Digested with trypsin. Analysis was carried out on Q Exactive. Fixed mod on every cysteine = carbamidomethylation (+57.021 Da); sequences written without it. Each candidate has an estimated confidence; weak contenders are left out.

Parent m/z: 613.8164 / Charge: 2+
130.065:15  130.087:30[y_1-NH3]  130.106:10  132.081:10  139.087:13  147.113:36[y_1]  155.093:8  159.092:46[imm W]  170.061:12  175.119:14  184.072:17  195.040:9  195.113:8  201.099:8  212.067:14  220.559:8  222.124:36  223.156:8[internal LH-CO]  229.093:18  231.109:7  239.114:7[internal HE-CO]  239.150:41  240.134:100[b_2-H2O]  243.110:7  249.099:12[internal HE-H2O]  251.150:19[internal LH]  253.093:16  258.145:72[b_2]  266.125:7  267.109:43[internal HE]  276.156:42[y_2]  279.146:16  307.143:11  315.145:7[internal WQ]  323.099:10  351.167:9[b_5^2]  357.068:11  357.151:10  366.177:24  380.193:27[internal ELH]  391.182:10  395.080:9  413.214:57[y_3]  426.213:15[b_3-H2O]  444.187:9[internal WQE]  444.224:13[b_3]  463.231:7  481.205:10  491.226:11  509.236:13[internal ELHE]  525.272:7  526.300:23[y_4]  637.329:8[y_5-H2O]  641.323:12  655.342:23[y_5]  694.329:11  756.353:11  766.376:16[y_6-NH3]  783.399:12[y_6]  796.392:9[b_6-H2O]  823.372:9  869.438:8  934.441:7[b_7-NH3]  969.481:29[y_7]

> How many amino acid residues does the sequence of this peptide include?
9 residues long.

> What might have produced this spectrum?
Q(+0.98)KWQELHEK
Estimated confidence: 0.85

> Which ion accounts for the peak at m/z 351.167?
m/z 351.167 is assigned as b_5^2, that is, the first 5 residues (QKWQE), charge 2+.

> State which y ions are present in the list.
y1, y2, y3, y4, y5, y6 and y7.